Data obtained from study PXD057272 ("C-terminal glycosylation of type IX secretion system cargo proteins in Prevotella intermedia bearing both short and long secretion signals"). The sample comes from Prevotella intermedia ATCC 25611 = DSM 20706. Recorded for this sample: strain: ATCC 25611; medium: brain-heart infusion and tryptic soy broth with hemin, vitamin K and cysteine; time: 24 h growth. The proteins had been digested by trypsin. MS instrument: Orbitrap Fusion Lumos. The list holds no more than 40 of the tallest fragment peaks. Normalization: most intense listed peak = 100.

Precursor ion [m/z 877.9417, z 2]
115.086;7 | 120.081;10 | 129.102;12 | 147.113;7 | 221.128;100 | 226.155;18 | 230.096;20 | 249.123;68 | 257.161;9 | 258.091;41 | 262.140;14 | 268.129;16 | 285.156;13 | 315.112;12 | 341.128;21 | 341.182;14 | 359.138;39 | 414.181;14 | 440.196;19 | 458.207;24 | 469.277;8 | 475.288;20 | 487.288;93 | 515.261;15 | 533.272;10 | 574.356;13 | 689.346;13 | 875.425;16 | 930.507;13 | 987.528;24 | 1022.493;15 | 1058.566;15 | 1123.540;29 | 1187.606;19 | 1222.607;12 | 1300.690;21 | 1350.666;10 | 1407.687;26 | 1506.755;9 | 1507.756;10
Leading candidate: TFVGGAVTFWSDPKDK (prob. 99%)
PTMs: none | Calculated mass: 1753.8675 Da | Matched intensity: 60% | Backbone bonds with an ion: 11 of 15 | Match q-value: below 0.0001
Marked peaks:
120.081	imm F
129.102	y1-H2O
147.113	y1
221.128	a2
226.155	PK internal
249.123	b2
262.140	y2
285.156	VGGA internal
341.182	DPK internal
469.277	y4-H2O
487.288	y4
515.261	b6-H2O
533.272	b6
689.346	y6
875.425	y7
1022.493	y8
1123.540	y9
1222.607	y10
1350.666	y12
1407.687	y13
1506.755	y14
1507.756	y14 13C